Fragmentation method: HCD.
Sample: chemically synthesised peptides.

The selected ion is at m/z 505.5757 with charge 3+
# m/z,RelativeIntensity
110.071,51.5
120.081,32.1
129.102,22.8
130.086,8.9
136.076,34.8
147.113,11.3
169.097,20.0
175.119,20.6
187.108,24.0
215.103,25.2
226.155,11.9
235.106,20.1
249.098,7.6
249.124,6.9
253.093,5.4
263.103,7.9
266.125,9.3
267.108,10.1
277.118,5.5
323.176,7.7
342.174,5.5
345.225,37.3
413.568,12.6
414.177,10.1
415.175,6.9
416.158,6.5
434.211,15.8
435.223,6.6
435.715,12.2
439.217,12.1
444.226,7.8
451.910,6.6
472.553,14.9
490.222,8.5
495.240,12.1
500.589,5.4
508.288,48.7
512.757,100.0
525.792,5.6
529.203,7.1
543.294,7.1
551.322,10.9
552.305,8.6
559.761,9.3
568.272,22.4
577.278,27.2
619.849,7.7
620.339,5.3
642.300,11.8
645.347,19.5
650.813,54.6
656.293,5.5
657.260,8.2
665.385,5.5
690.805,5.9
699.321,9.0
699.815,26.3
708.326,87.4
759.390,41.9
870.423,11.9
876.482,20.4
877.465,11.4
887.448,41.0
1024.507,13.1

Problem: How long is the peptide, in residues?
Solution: The peptide is 12 residues long.

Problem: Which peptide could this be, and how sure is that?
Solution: VDFEHQNHYGIR (99%)

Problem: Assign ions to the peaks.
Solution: 110.071 [immonium H] | 120.081 [immonium F] | 136.076 [immonium Y] | 175.119 [y1] | 187.108 [a2] | 215.103 [b2] | 235.106 [DF-28 internal] | 249.098 [EH-18 internal] | 249.124 [FE-28 internal] | 263.103 [DF internal] | 266.125 [HQ internal] | 267.108 [EH internal] | 277.118 [FE internal] | 323.176 [y5^2] | 345.225 [y3] | 414.177 [FEH internal] | 415.175 [NHY internal] | 434.211 [y10^3] | 435.715 [y7-17^2] | 444.226 [y7^2] | 472.553 [y11^3] | 508.288 [y4] | 512.757 [y8^2] | 529.203 [DFEH internal] | 568.272 [y9-18^2] | 577.278 [y9^2] | 642.300 [y10-17^2] | 645.347 [y5] | 650.813 [y10^2] | 699.321 [y11-18^2] | 699.815 [y11-17^2] | 708.326 [y11^2] | 759.390 [y6] | 870.423 [y7-17] | 887.448 [y7] | 1024.507 [y8]